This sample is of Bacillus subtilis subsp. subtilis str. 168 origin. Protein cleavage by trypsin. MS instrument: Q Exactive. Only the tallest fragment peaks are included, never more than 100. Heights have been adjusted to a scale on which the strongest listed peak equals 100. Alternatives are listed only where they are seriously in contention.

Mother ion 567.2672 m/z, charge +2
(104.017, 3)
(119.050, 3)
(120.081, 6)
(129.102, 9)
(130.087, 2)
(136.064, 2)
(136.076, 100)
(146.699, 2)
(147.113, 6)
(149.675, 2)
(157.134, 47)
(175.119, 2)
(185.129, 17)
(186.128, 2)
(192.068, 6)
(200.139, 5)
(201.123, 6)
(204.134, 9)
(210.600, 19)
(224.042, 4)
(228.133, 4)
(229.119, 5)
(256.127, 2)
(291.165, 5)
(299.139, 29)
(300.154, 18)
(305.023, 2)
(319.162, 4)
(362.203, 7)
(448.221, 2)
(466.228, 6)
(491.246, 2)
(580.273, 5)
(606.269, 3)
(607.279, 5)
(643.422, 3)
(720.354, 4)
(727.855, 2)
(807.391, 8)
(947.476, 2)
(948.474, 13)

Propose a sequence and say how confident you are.
YYNINFDGK (0.99)

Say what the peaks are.
120.08	immonium F
129.10	y1-H2O
130.09	y1-NH3
136.08	immonium Y
147.11	y1
200.14	internal NI-CO
204.13	y2
228.13	internal NI
299.14	a2
319.16	y3
448.22	y4-H2O
466.23	y4
580.27	y5
807.39	y7

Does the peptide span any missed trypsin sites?
No missed cleavages.

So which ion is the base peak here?
The peak at m/z 136.076 comes from immonium Y, that is, the immonium ion of tyrosine.

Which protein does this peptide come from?
Type II restriction enzyme BsuMI component YdjA (ydjA, O34303), residues 335 to 343.

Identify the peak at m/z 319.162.
At m/z 319.162: y3, corresponding to the last 3 residues (DGK), charge 1+.